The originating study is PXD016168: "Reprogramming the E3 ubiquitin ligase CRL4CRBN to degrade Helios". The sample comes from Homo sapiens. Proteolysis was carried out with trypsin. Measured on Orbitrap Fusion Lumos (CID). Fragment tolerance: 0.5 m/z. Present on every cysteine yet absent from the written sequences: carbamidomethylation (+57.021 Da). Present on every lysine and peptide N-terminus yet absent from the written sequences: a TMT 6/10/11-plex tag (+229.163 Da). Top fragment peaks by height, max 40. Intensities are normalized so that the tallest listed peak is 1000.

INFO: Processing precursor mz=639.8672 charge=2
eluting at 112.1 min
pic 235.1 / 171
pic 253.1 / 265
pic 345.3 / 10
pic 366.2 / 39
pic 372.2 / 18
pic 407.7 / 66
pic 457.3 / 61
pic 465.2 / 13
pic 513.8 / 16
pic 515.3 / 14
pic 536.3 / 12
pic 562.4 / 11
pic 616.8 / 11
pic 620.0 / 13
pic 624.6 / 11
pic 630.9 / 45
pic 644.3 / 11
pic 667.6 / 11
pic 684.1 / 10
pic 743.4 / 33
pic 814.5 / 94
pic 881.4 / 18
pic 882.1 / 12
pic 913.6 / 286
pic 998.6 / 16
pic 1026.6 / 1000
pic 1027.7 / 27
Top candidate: DGLEVAVLPH (very strong)
Monoisotopic mass: 1277.7182 Da; Share of listed intensity explained: 87%; Bonds covered: 6 of 9; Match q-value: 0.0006; Protein's organism: Homo sapiens; Measured neutral mass: 1277.720 Da; Peptide ends: one end was not made by the enzyme; Stretches of unproven order: D1-L3, P9-H10
What each peak is: [(235.1, "y2-H2O"), (253.1, "y2"), (366.2, "y3"), (515.3, "b3"), (630.9, "precursor-H2O++"), (644.3, "b4"), (743.4, "b5"), (814.5, "b6"), (913.6, "b7"), (1026.6, "b8"), (1027.7, "b8 isotope")]